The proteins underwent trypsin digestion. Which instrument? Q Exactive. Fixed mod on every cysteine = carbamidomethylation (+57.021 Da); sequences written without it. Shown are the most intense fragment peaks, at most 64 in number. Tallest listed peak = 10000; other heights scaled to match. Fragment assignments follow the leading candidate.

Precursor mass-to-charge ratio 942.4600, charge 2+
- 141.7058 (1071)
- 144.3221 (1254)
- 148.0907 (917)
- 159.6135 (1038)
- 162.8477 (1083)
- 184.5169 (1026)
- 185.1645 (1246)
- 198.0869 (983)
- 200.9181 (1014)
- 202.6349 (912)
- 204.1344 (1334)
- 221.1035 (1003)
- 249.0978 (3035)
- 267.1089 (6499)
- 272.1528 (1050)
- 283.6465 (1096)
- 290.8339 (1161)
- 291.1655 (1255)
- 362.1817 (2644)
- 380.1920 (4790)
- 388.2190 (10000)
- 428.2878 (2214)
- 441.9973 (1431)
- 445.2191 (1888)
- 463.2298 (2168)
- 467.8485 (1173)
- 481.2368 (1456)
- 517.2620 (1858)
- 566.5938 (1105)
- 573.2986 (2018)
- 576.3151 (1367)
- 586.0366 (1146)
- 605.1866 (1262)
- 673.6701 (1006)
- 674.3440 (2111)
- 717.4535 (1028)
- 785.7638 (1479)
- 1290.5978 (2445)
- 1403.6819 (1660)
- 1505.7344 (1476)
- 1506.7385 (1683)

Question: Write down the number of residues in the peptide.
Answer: The peptide has 17 residues.

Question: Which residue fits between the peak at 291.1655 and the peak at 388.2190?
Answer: Between the peaks lies a gap of 97.0535, matching proline (P), for which the residue mass is 97.0528.

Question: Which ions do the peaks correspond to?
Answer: 388.2190 y4, 267.1089 b2, 380.1920 b3, 249.0978 b2-H2O, 362.1817 b3-H2O, 1290.5978 y12, 463.2298 b4-H2O, 674.3440 y7, 573.2986 y6, 1403.6819 y13, 481.2368 b4, 576.3151 b5-H2O, 204.1344 y2, 291.1655 y3

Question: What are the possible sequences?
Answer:
1. EHLTLCEVEVTGQPSGK 99%

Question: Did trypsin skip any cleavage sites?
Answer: No missed sites.

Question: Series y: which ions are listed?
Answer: y2, y3, y4, y6, y7, y12 and y13.

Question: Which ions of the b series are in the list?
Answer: b2, b3 and b4.

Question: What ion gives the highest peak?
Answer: m/z 388.2190 is assigned as y4, that is, the last 4 residues (PSGK), charge 1+.